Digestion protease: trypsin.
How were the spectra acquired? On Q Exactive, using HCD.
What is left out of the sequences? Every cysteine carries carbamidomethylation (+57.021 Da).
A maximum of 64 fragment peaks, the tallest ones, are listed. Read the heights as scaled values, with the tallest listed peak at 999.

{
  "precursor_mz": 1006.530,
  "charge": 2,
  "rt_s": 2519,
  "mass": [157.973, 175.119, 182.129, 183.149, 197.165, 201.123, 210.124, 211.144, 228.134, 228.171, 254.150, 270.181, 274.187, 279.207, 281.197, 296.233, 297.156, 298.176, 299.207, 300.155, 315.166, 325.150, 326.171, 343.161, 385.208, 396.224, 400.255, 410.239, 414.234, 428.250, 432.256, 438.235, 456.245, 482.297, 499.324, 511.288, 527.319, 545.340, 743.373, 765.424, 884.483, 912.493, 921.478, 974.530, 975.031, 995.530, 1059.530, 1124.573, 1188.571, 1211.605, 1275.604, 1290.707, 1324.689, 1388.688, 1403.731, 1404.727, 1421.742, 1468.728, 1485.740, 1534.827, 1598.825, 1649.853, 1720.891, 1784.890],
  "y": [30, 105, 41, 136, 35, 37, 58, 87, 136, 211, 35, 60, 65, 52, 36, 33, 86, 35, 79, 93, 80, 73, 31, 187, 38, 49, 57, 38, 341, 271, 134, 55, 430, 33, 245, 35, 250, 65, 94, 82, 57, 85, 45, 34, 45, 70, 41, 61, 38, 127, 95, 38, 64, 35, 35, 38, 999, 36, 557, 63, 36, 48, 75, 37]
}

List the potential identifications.
VKADIPLSEM[+15.9949]FGYIGSLR, 99%

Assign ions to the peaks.
- 175.12: y1
- 211.14: b2-NH3
- 228.17: b2
- 281.20: b3-H2O
- 298.18: PLS internal
- 299.21: b3
- 300.16: ADI internal
- 315.17: KAD internal
- 326.17: DIP internal
- 396.22: b4-H2O
- 414.23: b4
- 428.25: KADI internal
- 432.26: y4
- 499.32: a5
- 527.32: b5
- 545.34: y5
- 743.37: y13++
- 765.42: y7
- 912.49: y8
- 974.53: precursor-CH4SO++
- 975.03: precursor-CH4SO++ isotope
- 995.53: y9-CH4SO
- 1059.53: y9
- 1124.57: y10-CH4SO
- 1188.57: y10
- 1211.61: y11-CH4SO
- 1275.60: y11
- 1324.69: y12-CH4SO
- 1388.69: y12
- 1421.74: y13-CH4SO
- 1485.74: y13
- 1534.83: y14-CH4SO
- 1598.83: y14
- 1649.85: y15-CH4SO
- 1720.89: y16-CH4SO
- 1784.89: y16

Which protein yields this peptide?
Elongation factor G (fusA, B6ENH1), residues 639 to 656.

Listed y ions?
y1, y4, y5, y7, y8, y9, y10, y11, y12, y13, y14 and y16.

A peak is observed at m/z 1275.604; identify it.
m/z 1275.604 = y11; the last 11 residues (SEMFGYIGSLR), charge 1+.

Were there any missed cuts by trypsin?
Count: 1. Location: after K2.